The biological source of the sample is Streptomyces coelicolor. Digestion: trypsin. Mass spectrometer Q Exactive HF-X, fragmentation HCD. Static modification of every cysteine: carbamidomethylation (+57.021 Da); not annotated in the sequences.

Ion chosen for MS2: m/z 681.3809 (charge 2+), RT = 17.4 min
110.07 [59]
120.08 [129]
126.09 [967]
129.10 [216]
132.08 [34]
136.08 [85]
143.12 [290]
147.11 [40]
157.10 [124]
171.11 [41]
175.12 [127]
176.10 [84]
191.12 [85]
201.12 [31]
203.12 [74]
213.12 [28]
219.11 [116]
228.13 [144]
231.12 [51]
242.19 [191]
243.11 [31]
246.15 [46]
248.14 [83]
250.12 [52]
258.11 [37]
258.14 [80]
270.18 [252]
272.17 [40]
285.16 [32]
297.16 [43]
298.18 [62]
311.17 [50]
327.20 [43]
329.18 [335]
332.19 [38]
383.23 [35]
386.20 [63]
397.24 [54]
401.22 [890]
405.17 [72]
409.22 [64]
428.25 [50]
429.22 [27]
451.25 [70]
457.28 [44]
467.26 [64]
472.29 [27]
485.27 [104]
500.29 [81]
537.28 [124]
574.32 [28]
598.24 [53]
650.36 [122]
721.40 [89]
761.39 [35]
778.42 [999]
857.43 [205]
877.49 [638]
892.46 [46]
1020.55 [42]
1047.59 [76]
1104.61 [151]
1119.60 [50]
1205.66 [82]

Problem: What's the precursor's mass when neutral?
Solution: From (m/z − 1.00728) × 2 we get 1360.747 Da.

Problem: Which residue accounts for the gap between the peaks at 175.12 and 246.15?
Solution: A difference of 71.03 is observed; it matches alanine (A), residue mass 71.04.

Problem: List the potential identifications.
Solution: GVTGK(ac)VGAIQYAR
Reliability: 99%
Other contenders: none

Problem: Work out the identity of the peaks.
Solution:
- 126.09: Imm-K(ac)-17
- 129.10: a2
- 136.08: Imm-Y
- 143.12: Imm-K(ac)
- 157.10: b2
- 175.12: y1
- 228.13: internal VGA
- 246.15: y2
- 258.14: b3
- 297.16: b4-18
- 311.17: internal TGK(ac)-18
- 327.20: internal GK(ac)V
- 329.18: internal TGK(ac)
- 409.22: y3
- 428.25: internal VTGK(ac)
- 457.28: a5
- 467.26: b5-18
- 485.27: b5
- 537.28: y4
- 650.36: y5
- 721.40: y6
- 761.39: y7-17
- 778.42: y7
- 877.49: y8
- 1047.59: y9
- 1104.61: y10
- 1205.66: y11

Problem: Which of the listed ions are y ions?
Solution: y1, y2, y3, y4, y5, y6, y7, y8, y9, y10 and y11.